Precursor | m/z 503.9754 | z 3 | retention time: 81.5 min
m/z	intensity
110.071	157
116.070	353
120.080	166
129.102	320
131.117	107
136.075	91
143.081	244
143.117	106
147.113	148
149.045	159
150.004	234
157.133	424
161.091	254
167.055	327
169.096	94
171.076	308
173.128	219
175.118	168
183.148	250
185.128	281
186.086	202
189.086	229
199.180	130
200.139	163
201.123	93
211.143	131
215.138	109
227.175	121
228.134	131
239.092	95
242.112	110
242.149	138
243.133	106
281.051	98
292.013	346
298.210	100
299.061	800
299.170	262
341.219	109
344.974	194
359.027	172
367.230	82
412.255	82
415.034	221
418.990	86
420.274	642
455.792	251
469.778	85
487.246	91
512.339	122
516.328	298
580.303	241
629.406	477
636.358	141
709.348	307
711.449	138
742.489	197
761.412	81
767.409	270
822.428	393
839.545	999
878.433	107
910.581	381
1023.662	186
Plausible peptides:
* STANLLAPIIVNRK 99%
PTMs: none
Calculated mass: 1508.9039 Da
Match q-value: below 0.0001
Protein match: Flagellar assembly factor FliW (fliW, A0ABN3ZEL2)
Location: 105-118
Residues the ladder does not order: S1-T2, A3-L5, V11-R13
Fragment assignments:
* 129.102 = y1-H2O
* 147.113 = y1
* 161.091 = a2
* 171.076 = b2-H2O
* 189.086 = b2
* 242.112 = b3-H2O
* 298.210 = int(LLA)
* 299.170 = int(ANL)
* 341.219 = int(NLL)
* 412.255 = int(ANLL)
* 420.274 = y7++
* 455.792 = y8++
* 487.246 = b5
* 512.339 = y9++
* 516.328 = y4
* 629.406 = y5
* 742.489 = y6
* 839.545 = y7
* 910.581 = y8
* 1023.662 = y9

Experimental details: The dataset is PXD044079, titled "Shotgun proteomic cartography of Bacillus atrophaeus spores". The sample is from Bacillus atrophaeus ATCC 9372. Sample conditions: strain: ATCC 9372; material: spores; extract: SDS-PAGE single band, trypsin digest. Cleaved with trypsin. Note that the instrument was Q Exactive HF.